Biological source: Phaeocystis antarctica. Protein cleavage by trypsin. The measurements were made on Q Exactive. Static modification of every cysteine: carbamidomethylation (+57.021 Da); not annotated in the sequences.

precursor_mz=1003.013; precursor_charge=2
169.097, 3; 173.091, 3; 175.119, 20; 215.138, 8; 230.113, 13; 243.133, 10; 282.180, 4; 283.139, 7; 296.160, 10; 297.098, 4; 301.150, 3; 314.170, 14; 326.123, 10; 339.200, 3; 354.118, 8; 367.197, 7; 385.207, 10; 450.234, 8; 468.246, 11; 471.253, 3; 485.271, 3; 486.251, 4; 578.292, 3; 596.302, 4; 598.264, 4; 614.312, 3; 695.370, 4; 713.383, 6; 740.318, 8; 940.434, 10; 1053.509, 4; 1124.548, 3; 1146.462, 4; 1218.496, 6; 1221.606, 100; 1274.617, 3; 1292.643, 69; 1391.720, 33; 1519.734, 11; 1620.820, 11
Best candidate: ELAATQVAPAITVASEYDR
Est. probability: 99%
Bonds covered: 12 of 18 | From protein: Uncharacterized protein (PANT1444_LOCUS2312, A0A7S0E0D3) | Residues: 31-49 | Neutral mass: 2004.011 Da | Stretches of unproven order: E1-L2, T12-V13, A14-D18
Annotated peaks:
169.097, 3 "int. AP"; 173.091, 3 "int. AT"; 175.119, 20 "y1"; 215.138, 8 "a2"; 230.113, 13 "int. TQ"; 243.133, 10 "b2"; 282.180, 4 "int. PAI"; 283.139, 7 "int. ATQ-H2O"; 296.160, 10 "b3-H2O"; 297.098, 4 "?"; 301.150, 3 "int. ATQ"; 314.170, 14 "b3"; 326.123, 10 "?"; 339.200, 3 "int. VAPA"; 354.118, 8 "?"; 367.197, 7 "b4-H2O"; 385.207, 10 "b4"; 450.234, 8 "?"; 468.246, 11 "b5-H2O"; 471.253, 3 "?"; 485.271, 3 "?"; 486.251, 4 "b5"; 578.292, 3 "?"; 596.302, 4 "b6-H2O"; 598.264, 4 "?"; 614.312, 3 "b6"; 695.370, 4 "b7-H2O"; 713.383, 6 "b7"; 740.318, 8 "y6"; 940.434, 10 "y8"; 1053.509, 4 "y9"; 1124.548, 3 "y10"; 1146.462, 4 "?"; 1218.496, 6 "?"; 1221.606, 100 "y11"; 1274.617, 3 "?"; 1292.643, 69 "y12"; 1391.720, 33 "y13"; 1519.734, 11 "?"; 1620.820, 11 "y15"